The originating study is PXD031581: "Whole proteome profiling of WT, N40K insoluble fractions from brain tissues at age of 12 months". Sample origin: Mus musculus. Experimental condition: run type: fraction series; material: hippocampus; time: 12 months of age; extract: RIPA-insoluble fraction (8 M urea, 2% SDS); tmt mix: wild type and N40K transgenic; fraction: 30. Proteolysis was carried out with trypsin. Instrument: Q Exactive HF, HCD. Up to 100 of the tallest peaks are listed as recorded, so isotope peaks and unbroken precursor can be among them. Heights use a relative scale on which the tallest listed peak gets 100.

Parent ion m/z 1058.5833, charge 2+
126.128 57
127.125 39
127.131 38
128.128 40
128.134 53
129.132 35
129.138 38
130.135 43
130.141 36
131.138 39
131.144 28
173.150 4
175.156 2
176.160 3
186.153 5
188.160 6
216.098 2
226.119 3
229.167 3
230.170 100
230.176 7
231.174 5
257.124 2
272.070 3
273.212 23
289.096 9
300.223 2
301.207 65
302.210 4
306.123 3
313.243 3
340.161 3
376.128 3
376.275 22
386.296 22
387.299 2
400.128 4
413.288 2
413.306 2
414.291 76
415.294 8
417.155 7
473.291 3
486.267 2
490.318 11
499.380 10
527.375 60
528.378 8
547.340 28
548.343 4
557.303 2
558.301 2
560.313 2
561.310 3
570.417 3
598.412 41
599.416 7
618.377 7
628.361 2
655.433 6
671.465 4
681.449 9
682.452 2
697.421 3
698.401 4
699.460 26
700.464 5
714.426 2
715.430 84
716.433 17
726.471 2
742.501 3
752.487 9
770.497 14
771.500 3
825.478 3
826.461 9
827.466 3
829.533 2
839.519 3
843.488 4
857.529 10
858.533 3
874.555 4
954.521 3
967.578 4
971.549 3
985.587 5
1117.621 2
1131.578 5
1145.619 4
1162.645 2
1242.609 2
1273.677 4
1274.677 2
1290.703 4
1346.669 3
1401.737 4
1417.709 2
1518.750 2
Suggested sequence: [+229.1629]-ALLATASQC[+57.0215]QQPAGNK[+229.1629], 99%
Intensity explained: 93%; Bond coverage: 15 of 15; From protein: Adenylyl cyclase-associated protein 1 (Cap1, P40124); Location: 84-99; Protein's organism: Mus musculus; Precursor neutral mass: 2115.152 Da; Stretches of unproven order: none
Peak labels:
ion	m/z
reporter	126.128
reporter	127.125
reporter	127.131
reporter	128.128
reporter	128.134
reporter	129.132
reporter	129.138
reporter	130.135
reporter	130.141
reporter	131.138
reporter	131.144
int(SQ)	216.098
int(QP)	226.119
cleaved tag	230.170
cleaved tag isotope	231.174
int(QQ)	257.124
a1	273.212
int(QC[+57.0215])	289.096
b1	301.207
b1 isotope	302.210
int(PAGN)	340.161
int(SQC[+57.0215])	376.128
y1	376.275
a2	386.296
a2 isotope	387.299
b2	414.291
b2 isotope	415.294
int(QC[+57.0215]Q)	417.155
y2-NH3	473.291
y2	490.318
a3	499.380
b3	527.375
b3 isotope	528.378
y3	547.340
y3 isotope	548.343
a4	570.417
b4	598.412
b4 isotope	599.416
y4	618.377
a5	671.465
b5-H2O	681.449
b5-H2O isotope	682.452
y5-NH3	698.401
b5	699.460
b5 isotope	700.464
y5	715.430
y5 isotope	716.433
a6	742.501
b6-H2O	752.487
b6	770.497
b6 isotope	771.500
y6-NH3	826.461
y6-NH3 isotope	827.466
a7	829.533
b7-H2O	839.519
y6	843.488
b7	857.529
b7 isotope	858.533
y7-NH3	954.521
b8-H2O	967.578
y7	971.549
b8	985.587
a9	1117.621
y8	1131.578
b9	1145.619
y9-NH3	1242.609
b10	1273.677
b10 isotope	1274.677
y10	1346.669
b11	1401.737
y11	1417.709
y12	1518.750